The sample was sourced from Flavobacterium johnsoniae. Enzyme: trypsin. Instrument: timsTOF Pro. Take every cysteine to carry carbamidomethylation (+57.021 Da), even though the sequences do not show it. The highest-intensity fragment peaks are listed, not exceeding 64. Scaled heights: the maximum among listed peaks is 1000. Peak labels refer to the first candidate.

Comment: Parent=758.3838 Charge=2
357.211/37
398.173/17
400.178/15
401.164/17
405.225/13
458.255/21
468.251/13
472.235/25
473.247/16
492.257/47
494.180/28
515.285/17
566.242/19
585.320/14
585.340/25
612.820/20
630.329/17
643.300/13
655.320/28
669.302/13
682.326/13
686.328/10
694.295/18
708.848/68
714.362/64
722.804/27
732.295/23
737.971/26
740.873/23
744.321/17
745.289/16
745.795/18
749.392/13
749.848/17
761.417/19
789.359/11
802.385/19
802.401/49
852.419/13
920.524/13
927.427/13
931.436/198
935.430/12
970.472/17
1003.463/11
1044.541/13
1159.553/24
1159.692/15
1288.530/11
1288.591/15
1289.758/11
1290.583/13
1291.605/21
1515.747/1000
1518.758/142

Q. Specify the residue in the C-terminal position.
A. That is arginine (R).

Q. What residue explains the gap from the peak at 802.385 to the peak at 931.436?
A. Observed 129.051, residue mass 129.043, matched to glutamate (E).

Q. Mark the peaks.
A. b3 (357.211); y3 (405.225); b4 (472.235); y4 (492.257); b5 (585.320); y5 (655.320); y11^2 (708.848); b6 (714.362); y6 (802.385); y7 (931.436); y9 (1159.553); y10 (1288.591); precursor (1515.747)

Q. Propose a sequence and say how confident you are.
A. VKEDLEFYSVMR
Est. probability: 99%

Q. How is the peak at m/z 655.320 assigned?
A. The ion observed at m/z 655.320 is y5. It represents the last 5 residues (YSVMR), charge 1+.